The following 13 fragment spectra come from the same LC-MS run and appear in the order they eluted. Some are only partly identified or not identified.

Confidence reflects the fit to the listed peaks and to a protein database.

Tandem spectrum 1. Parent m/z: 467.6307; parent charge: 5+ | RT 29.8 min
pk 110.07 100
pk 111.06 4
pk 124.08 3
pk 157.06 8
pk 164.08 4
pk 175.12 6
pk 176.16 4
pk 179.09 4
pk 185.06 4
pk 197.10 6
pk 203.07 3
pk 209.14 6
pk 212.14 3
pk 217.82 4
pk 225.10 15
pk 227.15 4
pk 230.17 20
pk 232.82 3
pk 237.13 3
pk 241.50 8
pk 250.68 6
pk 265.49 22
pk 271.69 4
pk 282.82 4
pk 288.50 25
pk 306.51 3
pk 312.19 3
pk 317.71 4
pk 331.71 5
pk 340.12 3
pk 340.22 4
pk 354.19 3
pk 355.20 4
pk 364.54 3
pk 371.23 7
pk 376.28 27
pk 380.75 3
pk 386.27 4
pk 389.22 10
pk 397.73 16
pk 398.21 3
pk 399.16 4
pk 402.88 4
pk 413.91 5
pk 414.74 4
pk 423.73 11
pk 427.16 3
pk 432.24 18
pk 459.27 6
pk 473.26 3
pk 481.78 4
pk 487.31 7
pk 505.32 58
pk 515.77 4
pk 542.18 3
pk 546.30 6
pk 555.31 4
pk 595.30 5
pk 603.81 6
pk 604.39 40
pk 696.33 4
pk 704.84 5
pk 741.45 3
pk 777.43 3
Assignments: 376.28 (y1) | 505.32 (y2) | 604.39 (y3) | 741.45 (y4) | 371.23 (y4++) | 414.74 (y5++) | 515.77 (y7++) | 386.27 (b1) | 271.69 (b2++) | 340.22 (b3++) | 227.15 (b3+++) | 397.73 (b4++) | 265.49 (b4+++) | 487.31 (y2-H2O) | 331.71 (b3-NH3++) | 777.43 (b4-NH3) | 389.22 (b4-NH3++) | 432.24 (b5-H3PO4++) | 481.78 (b6-H3PO4++) | 546.30 (b7-H3PO4++) | 185.06 (internal-SD-H2O) | 197.10 (internal-SH-CO) | 203.07 (internal-SD) | 209.14 (internal-HV-CO) | 225.10 (internal-SH) | 237.13 (internal-HV) | 340.12 (internal-DSH) | 427.16 (internal-SDSH) | 110.07 (immonium H) | 230.17 (intact tag)
Possible peptides:
1. [+229.1629]-RRHDS[+79.9663]VENSDSHVEK[+229.1629] isolated at M+1: highly likely, 95%
Calculated mass: 2332.1327 Da
Neutral mass: 2333.117 Da (M+1 peak)
Residues whose order the peaks leave open: S5-N8, S9-D10

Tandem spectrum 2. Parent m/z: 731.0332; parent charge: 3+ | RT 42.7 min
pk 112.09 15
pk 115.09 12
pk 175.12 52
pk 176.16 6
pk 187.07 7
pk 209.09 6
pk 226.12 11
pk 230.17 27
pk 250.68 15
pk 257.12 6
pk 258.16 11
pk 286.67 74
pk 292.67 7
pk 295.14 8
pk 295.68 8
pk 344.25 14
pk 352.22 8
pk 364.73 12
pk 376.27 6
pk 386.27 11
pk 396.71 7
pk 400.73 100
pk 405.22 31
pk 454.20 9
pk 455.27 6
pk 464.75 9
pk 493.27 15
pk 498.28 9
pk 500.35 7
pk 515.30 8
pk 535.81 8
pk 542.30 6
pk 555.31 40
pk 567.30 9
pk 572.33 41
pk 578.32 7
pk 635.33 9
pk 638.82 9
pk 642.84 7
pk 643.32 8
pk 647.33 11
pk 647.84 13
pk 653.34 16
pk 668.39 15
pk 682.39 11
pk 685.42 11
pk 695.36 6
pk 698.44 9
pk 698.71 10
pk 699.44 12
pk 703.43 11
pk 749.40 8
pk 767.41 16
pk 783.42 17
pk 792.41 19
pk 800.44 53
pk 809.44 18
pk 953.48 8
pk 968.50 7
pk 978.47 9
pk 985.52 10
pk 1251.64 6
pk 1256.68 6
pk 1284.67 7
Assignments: 175.12 (y1) | 386.27 (b1) | 464.75 (b6++) | 985.52 (b7) | 493.27 (b7++) | 968.50 (b7-NH3) | 112.09 (immonium R-NH3) | 230.17 (intact tag)
Possible peptides:
1. [+229.1629]-RENIEGGAEAAEGEGGIFR: about even, 55%
Neutral mass: 2190.078 Da

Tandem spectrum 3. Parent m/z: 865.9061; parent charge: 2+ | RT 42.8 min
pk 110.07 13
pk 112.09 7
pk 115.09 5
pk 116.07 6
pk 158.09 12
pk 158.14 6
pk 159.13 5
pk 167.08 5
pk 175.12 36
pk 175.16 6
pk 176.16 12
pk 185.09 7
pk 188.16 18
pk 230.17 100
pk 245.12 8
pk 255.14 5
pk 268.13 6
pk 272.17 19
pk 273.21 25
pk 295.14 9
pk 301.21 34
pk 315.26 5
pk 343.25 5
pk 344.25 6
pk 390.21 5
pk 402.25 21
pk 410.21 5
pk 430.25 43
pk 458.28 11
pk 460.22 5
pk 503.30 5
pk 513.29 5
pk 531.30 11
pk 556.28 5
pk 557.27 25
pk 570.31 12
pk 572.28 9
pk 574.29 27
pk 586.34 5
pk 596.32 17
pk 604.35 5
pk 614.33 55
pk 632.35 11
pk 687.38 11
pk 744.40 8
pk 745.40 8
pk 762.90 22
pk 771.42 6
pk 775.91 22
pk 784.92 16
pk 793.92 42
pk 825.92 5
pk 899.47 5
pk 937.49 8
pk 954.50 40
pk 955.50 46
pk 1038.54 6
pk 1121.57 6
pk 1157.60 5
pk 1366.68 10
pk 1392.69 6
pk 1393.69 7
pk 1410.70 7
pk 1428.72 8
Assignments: 175.12 (y1) | 390.21 (y3) | 574.29 (y5) | 687.38 (y6) | 301.21 (b1) | 430.25 (b2) | 531.30 (b3) | 632.35 (b4) | 158.09 (y1-NH3) | 245.12 (y2-NH3) | 460.22 (y4-NH3) | 556.28 (y5-H2O) | 557.27 (y5-NH3) | 513.29 (b3-H2O) | 614.33 (b4-H2O) | 273.21 (a1) | 402.25 (a2) | 503.30 (a3) | 604.35 (a4) | 112.09 (immonium R-NH3) | 230.17 (intact tag)
Possible peptides:
1. [+229.1629]-AETTPS[+79.9663]M[+15.9949]IPSQSR isolated at M+1: about even, 60%
2. [+229.1629]-AETT[+79.9663]PSM[+15.9949]IPSQSR isolated at M+1: less likely, 35%
Neutral mass: 1729.798 Da (M+1 peak)

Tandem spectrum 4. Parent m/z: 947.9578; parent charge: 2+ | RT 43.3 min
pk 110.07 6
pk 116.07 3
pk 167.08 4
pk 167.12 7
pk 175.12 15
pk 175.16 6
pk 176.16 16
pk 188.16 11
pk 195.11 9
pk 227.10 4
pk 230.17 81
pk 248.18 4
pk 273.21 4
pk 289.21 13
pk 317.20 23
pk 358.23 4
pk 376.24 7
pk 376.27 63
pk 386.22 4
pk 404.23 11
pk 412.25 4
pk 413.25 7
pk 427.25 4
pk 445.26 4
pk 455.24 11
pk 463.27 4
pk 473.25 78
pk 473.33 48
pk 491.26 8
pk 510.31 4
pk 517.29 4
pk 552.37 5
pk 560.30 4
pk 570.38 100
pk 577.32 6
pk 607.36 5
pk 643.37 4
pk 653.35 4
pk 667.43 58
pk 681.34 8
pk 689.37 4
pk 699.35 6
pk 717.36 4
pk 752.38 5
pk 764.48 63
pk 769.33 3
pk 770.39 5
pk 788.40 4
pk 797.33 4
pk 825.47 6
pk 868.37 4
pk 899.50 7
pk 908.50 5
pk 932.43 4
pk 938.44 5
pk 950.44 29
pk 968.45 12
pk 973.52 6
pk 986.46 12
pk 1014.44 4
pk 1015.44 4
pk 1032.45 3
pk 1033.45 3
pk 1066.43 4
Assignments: 376.27 (y1) | 473.33 (y2) | 570.38 (y3) | 667.43 (y4) | 764.48 (y5) | 317.20 (b1) | 404.23 (b2) | 797.33 (b5) | 868.37 (b6) | 552.37 (y3-H2O) | 386.22 (b2-H2O) | 473.25 (b3-H3PO4) | 699.35 (b5-H3PO4) | 770.39 (b6-H3PO4) | 1032.45 (b8-H3PO4) | 1066.43 (b8-CH4SO) | 289.21 (a1) | 376.24 (a2) | 769.33 (a5) | 167.12 (internal-PP-CO) | 195.11 (internal-PP) | 227.10 (internal-PE) | 230.17 (intact tag) | 1033.45 (b8-H3PO4 13C)
Possible peptides:
1. [+229.1629]-SSS[+79.9663]PEAM[+15.9949]DPPPPK[+229.1629] isolated at M+1: almost certain, 99%
Calculated mass: 1892.8997 Da
Neutral mass: 1893.901 Da (M+1 peak)
Residues whose order the peaks leave open: S3-E5, M7-D8

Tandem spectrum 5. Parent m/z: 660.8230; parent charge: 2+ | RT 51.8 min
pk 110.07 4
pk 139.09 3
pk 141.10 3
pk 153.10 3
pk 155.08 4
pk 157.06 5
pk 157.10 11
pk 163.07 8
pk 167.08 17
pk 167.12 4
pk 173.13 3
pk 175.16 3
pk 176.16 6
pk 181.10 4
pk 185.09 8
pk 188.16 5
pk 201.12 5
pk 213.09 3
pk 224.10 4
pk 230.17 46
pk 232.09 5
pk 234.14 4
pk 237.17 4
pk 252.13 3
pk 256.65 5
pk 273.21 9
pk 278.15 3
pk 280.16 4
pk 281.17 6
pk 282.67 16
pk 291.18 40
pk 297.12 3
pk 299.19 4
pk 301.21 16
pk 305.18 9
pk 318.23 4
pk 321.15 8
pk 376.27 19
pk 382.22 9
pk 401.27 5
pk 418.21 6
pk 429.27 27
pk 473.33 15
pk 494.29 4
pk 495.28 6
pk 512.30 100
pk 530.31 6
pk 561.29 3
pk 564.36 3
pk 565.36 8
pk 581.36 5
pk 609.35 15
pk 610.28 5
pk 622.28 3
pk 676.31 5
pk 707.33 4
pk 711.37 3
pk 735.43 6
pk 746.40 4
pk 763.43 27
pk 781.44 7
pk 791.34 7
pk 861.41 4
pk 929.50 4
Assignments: 163.07 (y2) | 711.37 (y8) | 301.21 (b1) | 429.27 (b2) | 610.28 (b3) | 707.33 (b4) | 861.41 (b6) | 512.30 (b3-H3PO4) | 609.35 (b4-H3PO4) | 763.43 (b6-H3PO4) | 273.21 (a1) | 401.27 (a2) | 252.13 (internal-PPG) | 230.17 (intact tag)
Possible peptides:
1. [+229.1629]-AQT[+79.9663]PPGPSLSG: almost certain, 99%
Calculated mass: 1319.6325 Da
Neutral mass: 1319.631 Da
Termini: one end was not made by the enzyme
Residues whose order the peaks leave open: P5-G6, P7-L9, S10-G11

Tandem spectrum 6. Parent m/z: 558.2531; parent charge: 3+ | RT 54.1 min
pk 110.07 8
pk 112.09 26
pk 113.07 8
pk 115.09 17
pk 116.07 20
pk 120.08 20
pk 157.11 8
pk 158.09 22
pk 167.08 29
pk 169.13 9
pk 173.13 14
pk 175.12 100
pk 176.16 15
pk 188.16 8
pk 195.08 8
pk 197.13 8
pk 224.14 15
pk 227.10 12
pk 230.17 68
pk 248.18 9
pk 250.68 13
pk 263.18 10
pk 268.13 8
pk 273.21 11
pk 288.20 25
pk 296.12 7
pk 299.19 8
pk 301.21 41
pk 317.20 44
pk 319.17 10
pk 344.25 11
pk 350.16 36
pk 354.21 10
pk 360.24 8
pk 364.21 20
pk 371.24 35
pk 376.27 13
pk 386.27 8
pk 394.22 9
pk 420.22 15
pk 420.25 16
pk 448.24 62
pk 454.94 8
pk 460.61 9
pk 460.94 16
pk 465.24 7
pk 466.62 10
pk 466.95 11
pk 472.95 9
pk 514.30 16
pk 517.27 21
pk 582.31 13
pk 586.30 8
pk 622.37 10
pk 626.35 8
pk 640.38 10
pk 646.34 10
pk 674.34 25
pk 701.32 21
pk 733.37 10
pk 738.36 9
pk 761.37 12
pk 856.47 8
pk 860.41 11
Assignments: 175.12 (y1) | 319.17 (y3) | 420.22 (y4) | 517.27 (y5) | 317.20 (b1) | 448.24 (b2) | 674.34 (b4) | 761.37 (b5) | 157.11 (y1-H2O) | 158.09 (y1-NH3) | 586.30 (y6-H3PO4) | 701.32 (y7-H3PO4) | 420.25 (a2) | 646.34 (a4) | 733.37 (a5) | 112.09 (immonium R-NH3) | 230.17 (intact tag)
Possible peptides:
1. [+229.1629]-SMPESLDS[+79.9663]PTSGR: almost certain, 99%
Calculated mass: 1671.7378 Da
Neutral mass: 1671.737 Da
Residues whose order the peaks leave open: P3-E4, L6-S8, S11-G12

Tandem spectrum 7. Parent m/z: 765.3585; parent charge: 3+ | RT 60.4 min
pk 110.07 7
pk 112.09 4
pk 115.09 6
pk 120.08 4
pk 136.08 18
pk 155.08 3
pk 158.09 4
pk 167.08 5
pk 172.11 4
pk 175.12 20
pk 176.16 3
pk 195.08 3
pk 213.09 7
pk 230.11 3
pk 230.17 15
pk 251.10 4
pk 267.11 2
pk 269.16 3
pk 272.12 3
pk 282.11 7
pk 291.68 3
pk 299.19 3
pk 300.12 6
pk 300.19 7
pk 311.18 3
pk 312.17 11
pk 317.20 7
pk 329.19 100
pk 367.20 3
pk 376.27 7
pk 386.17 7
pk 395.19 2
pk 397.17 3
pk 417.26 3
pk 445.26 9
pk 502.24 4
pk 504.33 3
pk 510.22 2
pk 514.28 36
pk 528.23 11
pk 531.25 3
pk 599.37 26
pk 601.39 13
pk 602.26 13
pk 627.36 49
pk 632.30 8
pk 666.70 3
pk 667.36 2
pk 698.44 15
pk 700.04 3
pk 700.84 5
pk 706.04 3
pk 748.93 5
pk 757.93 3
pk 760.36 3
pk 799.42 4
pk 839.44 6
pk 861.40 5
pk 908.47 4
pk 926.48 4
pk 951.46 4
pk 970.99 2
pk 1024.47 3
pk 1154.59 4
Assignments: 175.12 (y1) | 951.46 (y8) | 317.20 (b1) | 158.09 (y1-NH3) | 667.36 (b5-H2O) | 110.07 (immonium H) | 112.09 (immonium R-NH3) | 120.08 (immonium F) | 230.17 (intact tag)
Possible peptides:
1. [+229.1629]-SPPSSSEIFT[+79.9663]PAHEENVR isolated at M+1: less likely, 25%
2. [+229.1629]-SPPSS[+79.9663]SEIFTPAHEENVR isolated at M+1: less likely, 10%
3. [+229.1629]-SPPSSS[+79.9663]EIFTPAHEENVR isolated at M+1: less likely, 5%
4. [+229.1629]-SPPS[+79.9663]SSEIFTPAHEENVR isolated at M+1: less likely, 5%
Neutral mass: 2293.054 Da (M+1 peak)

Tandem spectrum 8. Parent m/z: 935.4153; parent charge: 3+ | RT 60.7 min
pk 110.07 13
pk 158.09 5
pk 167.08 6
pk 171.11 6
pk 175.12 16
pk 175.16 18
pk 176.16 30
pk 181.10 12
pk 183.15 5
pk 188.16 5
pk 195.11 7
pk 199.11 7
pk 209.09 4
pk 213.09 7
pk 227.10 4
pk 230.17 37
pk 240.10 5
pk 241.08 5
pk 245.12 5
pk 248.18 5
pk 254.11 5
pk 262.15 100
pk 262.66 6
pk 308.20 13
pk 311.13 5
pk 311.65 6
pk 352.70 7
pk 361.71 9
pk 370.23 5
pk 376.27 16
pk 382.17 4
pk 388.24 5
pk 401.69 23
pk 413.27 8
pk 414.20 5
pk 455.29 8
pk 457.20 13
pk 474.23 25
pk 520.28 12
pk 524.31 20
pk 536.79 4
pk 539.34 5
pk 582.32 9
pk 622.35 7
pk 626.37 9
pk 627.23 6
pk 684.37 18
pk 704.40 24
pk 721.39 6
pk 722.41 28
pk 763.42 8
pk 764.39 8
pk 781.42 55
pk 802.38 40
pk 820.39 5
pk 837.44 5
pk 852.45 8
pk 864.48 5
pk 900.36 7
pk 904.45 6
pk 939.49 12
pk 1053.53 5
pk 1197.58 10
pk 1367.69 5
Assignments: 175.12 (y1) | 262.15 (y2) | 474.23 (y4) | 684.37 (y6) | 781.42 (y7) | 852.45 (y8) | 939.49 (y9) | 1053.53 (y10) | 1197.58 (y12) | 1367.69 (y14) | 158.09 (y1-NH3) | 245.12 (y2-NH3) | 457.20 (y4-NH3) | 764.39 (y7-NH3) | 455.29 (b2-H3PO4) | 311.65 (b3-H3PO4++) | 820.39 (b5-H3PO4) | 900.36 (b5-H2O) | 171.11 (internal-GL) | 181.10 (internal-PT-H2O) | 195.11 (internal-PP) | 199.11 (internal-PT) | 213.09 (internal-PD) | 308.20 (internal-PPI) | 520.28 (internal-PPIPD) | 230.17 (intact tag)
Possible peptides:
1. [+229.1629]-S[+79.9663]RS[+79.9663]PTPPS[+79.9663]SAGLGSNSAPPIPDSR: less likely, 35%
2. [+229.1629]-S[+79.9663]RS[+79.9663]PTPPSS[+79.9663]AGLGSNSAPPIPDSR: less likely, 30%
3. [+229.1629]-S[+79.9663]RS[+79.9663]PT[+79.9663]PPSSAGLGSNSAPPIPDSR: less likely, 20%
Neutral mass: 2803.224 Da

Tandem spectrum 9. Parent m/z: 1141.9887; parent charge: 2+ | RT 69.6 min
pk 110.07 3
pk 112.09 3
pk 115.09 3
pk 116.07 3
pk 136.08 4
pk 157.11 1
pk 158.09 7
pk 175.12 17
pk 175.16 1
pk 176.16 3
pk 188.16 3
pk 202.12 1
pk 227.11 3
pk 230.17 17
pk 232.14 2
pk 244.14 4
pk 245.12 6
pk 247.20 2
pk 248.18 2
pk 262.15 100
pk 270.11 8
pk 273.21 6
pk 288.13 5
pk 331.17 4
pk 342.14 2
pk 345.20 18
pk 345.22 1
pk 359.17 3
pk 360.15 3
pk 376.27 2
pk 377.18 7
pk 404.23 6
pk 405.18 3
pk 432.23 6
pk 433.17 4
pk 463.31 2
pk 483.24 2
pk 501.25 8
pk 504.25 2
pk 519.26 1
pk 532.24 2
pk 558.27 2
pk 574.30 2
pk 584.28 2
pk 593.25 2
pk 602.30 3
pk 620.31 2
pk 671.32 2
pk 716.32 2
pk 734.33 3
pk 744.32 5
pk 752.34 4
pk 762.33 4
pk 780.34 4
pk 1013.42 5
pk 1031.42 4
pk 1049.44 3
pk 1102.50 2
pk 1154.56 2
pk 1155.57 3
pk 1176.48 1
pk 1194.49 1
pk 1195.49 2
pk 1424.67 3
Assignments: 175.12 (y1) | 262.15 (y2) | 377.18 (y3) | 593.25 (y5) | 345.20 (b1) | 432.23 (b2) | 519.26 (b3) | 620.31 (b4) | 780.34 (b5) | 1049.44 (b8) | 157.11 (y1-H2O) | 158.09 (y1-NH3) | 244.14 (y2-H2O) | 245.12 (y2-NH3) | 359.17 (y3-H2O) | 360.15 (y3-NH3) | 501.25 (b3-H2O) | 602.30 (b4-H2O) | 762.33 (b5-H2O) | 1031.42 (b8-H2O) | 1194.49 (b9-H2O) | 404.23 (a2) | 752.34 (a5) | 270.11 (internal-PGD) | 433.17 (internal-PGDY) | 532.24 (internal-PGDYV) | 112.09 (immonium R-NH3) | 136.08 (immonium Y) | 230.17 (intact tag) | 1195.49 (b9-H2O 13C)
Possible peptides:
1. [+229.1629]-DSSTC[+57.0215]PGDYVLS[+79.9663]VSEN[+0.9840]SR: highly likely, 90%
Calculated mass: 2281.9613 Da
Neutral mass: 2281.963 Da
Residues whose order the peaks leave open: P6-D8, Y9-V13, S14-E15

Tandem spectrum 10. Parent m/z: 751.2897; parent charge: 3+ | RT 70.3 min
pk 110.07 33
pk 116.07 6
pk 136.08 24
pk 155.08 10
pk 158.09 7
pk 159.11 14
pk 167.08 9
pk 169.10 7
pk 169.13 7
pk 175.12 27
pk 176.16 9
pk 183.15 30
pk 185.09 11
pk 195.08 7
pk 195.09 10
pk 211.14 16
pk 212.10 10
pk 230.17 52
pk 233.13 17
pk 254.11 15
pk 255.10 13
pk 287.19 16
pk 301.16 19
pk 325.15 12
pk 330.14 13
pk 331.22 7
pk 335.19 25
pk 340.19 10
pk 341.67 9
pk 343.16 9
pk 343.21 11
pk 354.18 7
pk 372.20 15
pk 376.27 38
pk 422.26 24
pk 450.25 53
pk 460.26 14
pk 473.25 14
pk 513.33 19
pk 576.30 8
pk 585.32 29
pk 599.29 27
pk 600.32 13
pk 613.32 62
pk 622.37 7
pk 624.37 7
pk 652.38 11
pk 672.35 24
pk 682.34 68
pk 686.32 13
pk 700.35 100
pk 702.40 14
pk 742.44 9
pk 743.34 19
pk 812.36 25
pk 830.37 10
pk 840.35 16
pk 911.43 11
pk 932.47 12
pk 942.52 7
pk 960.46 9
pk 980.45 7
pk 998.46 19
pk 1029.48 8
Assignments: 175.12 (y1) | 287.19 (b1) | 450.25 (b2) | 613.32 (b3) | 700.35 (b4) | 960.46 (b6) | 158.09 (y1-NH3) | 301.16 (y3-H3PO4) | 372.20 (y4-H3PO4) | 473.25 (y5-H3PO4) | 682.34 (b4-H2O) | 1029.48 (b7-H2O) | 422.26 (a2) | 585.32 (a3) | 672.35 (a4) | 932.47 (a6) | 167.08 (internal-SP-H2O) | 185.09 (internal-SP) | 136.08 (immonium Y) | 230.17 (intact tag)
Possible peptides:
1. [+229.1629]-GYYSPYSVS[+79.9663]GS[+79.9663]GSTAGS[+79.9663]R: less likely, 20%
2. [+229.1629]-GYYSPYSVSGS[+79.9663]GS[+79.9663]TAGS[+79.9663]R: less likely, 20%
3. [+229.1629]-GYYSPYSVS[+79.9663]GSGS[+79.9663]TAGS[+79.9663]R: less likely, 15%
4. [+229.1629]-GYYSPYS[+79.9663]VSGS[+79.9663]GSTAGS[+79.9663]R: less likely, 10%
Neutral mass: 2250.847 Da

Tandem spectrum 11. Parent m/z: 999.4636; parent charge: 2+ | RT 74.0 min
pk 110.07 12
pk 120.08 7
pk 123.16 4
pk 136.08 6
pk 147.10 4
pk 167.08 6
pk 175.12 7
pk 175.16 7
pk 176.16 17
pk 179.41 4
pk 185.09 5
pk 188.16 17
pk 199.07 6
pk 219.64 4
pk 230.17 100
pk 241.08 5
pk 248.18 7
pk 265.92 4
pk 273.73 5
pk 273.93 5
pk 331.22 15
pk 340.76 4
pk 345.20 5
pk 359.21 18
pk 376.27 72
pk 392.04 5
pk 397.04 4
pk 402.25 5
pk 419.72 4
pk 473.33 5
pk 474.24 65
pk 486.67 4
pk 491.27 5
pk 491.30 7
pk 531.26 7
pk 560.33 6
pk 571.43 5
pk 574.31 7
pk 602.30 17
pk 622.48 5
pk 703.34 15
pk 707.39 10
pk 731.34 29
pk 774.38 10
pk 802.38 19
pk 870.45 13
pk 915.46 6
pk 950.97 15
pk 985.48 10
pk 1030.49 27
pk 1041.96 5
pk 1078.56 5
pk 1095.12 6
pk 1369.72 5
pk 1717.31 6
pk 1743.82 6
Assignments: 376.27 (y1) | 491.30 (y2) | 359.21 (b1) | 474.24 (b2) | 602.30 (b3) | 731.34 (b4) | 802.38 (b5) | 915.46 (b6) | 1030.49 (b7) | 560.33 (y3-H3PO4) | 707.39 (y4-H3PO4) | 870.45 (y5-H3PO4) | 985.48 (y6-H3PO4) | 331.22 (a1) | 574.31 (a3) | 703.34 (a4) | 774.38 (a5) | 120.08 (immonium F) | 136.08 (immonium Y) | 230.17 (intact tag)
Possible peptides:
1. [+229.1629]-EDQEALDYFS[+79.9663]DK[+229.1629]: almost certain, 99%
Calculated mass: 1996.9073 Da
Neutral mass: 1996.913 Da
Termini: one end was not made by the enzyme
Residues whose order the peaks leave open: Y8-S10

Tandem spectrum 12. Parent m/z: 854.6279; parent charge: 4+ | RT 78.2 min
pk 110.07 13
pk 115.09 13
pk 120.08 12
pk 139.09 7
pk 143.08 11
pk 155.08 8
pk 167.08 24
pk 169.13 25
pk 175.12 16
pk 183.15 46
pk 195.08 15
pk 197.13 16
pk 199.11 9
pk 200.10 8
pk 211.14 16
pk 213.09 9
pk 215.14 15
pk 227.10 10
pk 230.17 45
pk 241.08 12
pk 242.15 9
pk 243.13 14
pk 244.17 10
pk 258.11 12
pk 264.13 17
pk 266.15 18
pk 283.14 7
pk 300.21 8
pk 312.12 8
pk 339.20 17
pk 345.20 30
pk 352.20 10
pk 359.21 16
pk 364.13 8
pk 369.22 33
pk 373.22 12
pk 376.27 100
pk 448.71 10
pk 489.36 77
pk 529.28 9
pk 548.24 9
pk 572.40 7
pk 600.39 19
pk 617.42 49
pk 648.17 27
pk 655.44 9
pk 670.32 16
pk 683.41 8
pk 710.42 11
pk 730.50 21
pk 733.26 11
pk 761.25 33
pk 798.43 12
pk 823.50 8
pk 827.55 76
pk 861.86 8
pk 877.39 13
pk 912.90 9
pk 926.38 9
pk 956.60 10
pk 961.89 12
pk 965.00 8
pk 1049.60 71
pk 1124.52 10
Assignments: 376.27 (y1) | 489.36 (y2) | 617.42 (y3) | 730.50 (y4) | 827.55 (y5) | 956.60 (y6) | 345.20 (b1) | 448.71 (b5++) | 1124.52 (b7) | 600.39 (y3-NH3) | 683.41 (b4-H3PO4) | 798.43 (b5-H3PO4) | 339.20 (internal-PLQ) | 230.17 (intact tag)
Possible peptides:
1. [+229.1629]-DIRS[+79.9663]DVEES[+79.9663]DS[+79.9663]SEEAAAAQEPLQLK[+229.1629]: less likely, 30%
2. [+229.1629]-DIRS[+79.9663]DVEES[+79.9663]DSS[+79.9663]EEAAAAQEPLQLK[+229.1629]: less likely, 30%
3. [+229.1629]-DIRS[+79.9663]DVEESDS[+79.9663]S[+79.9663]EEAAAAQEPLQLK[+229.1629]: less likely, 20%
Neutral mass: 3414.482 Da

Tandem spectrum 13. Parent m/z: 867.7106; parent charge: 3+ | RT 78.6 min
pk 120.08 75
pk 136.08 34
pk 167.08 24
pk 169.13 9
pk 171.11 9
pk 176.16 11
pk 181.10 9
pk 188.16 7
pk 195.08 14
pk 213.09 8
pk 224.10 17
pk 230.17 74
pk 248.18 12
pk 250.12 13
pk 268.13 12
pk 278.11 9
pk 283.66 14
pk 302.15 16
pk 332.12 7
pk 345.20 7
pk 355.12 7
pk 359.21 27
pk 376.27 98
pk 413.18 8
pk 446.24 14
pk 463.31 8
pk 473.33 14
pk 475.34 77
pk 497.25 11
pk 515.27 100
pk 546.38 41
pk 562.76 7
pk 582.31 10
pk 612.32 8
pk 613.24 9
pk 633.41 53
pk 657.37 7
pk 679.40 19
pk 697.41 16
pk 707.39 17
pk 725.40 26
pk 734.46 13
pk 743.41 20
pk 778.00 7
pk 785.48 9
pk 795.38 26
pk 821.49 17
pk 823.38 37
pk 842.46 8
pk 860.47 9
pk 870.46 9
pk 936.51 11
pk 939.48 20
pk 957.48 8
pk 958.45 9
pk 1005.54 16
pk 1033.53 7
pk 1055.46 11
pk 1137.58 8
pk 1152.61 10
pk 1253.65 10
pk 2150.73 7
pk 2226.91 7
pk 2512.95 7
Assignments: 376.27 (y1) | 475.34 (y2) | 546.38 (y3) | 633.41 (y4) | 734.46 (y5) | 821.49 (y6) | 936.51 (y7) | 359.21 (b1) | 446.24 (b2) | 613.24 (b3) | 823.38 (b5) | 1005.54 (y8-H3PO4) | 1152.61 (y9-H3PO4) | 1253.65 (y10-H3PO4) | 515.27 (b3-H3PO4) | 612.32 (b4-H3PO4) | 725.40 (b5-H3PO4) | 1055.46 (b7-H3PO4) | 795.38 (a5) | 171.11 (internal-AV) | 120.08 (immonium F) | 136.08 (immonium Y) | 230.17 (intact tag)
Possible peptides:
1. [+229.1629]-ESS[+79.9663]PLYS[+79.9663]PTFS[+79.9663]DSTSAVK[+229.1629]: highly likely, 90%
2. [+229.1629]-ESS[+79.9663]PLY[+79.9663]SPTFS[+79.9663]DSTSAVK[+229.1629]: less likely, 5%
Calculated mass: 2600.1143 Da
Neutral mass: 2600.110 Da
Residues whose order the peaks leave open: P4-L5, Y6-S11

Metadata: Sample species: Homo sapiens. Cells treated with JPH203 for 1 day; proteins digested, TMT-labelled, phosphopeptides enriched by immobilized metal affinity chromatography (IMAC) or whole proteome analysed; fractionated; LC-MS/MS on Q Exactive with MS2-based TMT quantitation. Sample details: strain: KKU-100; material: biliary tract cancer cells; extract: IMAC phosphopeptide enrichment. The proteins had been digested by trypsin. Spectra were acquired on Q Exactive.